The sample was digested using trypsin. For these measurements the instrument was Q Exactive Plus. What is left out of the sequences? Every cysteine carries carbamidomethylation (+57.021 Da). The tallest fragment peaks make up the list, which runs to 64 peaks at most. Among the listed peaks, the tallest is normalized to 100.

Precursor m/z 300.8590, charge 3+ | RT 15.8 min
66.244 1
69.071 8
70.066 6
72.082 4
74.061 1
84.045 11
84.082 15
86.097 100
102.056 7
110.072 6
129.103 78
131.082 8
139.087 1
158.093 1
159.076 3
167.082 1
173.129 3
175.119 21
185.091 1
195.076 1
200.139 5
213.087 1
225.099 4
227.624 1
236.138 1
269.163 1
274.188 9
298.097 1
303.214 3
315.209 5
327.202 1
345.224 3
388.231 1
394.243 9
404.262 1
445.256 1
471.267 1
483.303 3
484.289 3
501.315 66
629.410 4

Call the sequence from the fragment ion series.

The 3+ precursor at m/z 300.8590 corresponds to a neutral mass of 899.555 Da.

y-ion ladder, read starting at the C-terminus, from H2O plus a proton (19.018):
y1 175.119: +156.101 = R
y2 303.214: +128.095 = K
y3 404.262: +101.048 = T
y4 501.315: +97.053 = P
y5 629.410: +128.095 = K
Gap between the last y ion and the whole peptide (MH+): 271.15 = an open gap

Partial sequence: (271.15 Da)KPTKR.

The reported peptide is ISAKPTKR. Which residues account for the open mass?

271.15 Da is ISA, whose residues add up to 271.153.
Its calculated mass is 899.555 Da, and the precursor gives 899.555.

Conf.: 0.99
Labelled peaks: 175.12 y1 +R; 303.21 y2 +K; 404.26 y3 +T; 501.32 y4 +P; 629.41 y5 +K; 315.21 y5^2+; 394.24 y7^2+ +SA; 158.09 y1-17; 483.30 y4-18; 484.29 y4-17; 173.13 a2; 131.08 int. SA-28; 159.08 int. SA; 200.14 int. AK; 327.20 int. KPT; 70.07 P immonium; 74.06 T immonium; 84.08 K-17 immonium; 86.10 L/I immonium